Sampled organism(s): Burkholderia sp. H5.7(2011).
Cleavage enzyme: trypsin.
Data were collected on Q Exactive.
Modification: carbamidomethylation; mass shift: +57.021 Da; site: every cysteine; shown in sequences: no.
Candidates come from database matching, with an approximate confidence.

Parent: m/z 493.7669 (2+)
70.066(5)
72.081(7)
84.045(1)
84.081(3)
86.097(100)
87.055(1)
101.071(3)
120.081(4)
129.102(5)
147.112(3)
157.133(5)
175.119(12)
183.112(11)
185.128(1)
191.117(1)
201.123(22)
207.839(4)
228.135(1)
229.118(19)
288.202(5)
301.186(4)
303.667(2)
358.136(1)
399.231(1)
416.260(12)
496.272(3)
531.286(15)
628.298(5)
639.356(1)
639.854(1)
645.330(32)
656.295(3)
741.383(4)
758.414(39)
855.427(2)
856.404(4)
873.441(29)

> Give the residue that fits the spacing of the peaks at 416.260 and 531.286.
The spacing of 115.026 matches aspartate (D), whose residue mass is 115.027.

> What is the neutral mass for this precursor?
Computed: 985.519 Da. Method: (m/z − 1.00728) × 2.

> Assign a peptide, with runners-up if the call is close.
LDLNDQLR, probability 0.99

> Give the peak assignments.
175.12 = y1 | 288.20 = y2 | 416.26 = y3 | 531.29 = y4 | 645.33 = y5 | 758.41 = y6 | 873.44 = y7 | 229.12 = b2 | 399.23 = y3-NH3 | 628.30 = y5-NH3 | 741.38 = y6-NH3 | 855.43 = y7-H2O | 201.12 = a2 | 228.14 = internal LN | 358.14 = internal NDQ | 84.05 = immonium Q-NH3 | 86.10 = immonium L/I | 87.06 = immonium N | 101.07 = immonium Q

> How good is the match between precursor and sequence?
The error is 0.0 ppm relative to the theoretical m/z of 493.7669.

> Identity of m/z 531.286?
m/z 531.286 represents y4, namely the last 4 residues (DQLR), charge 1+.

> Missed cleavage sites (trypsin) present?
None.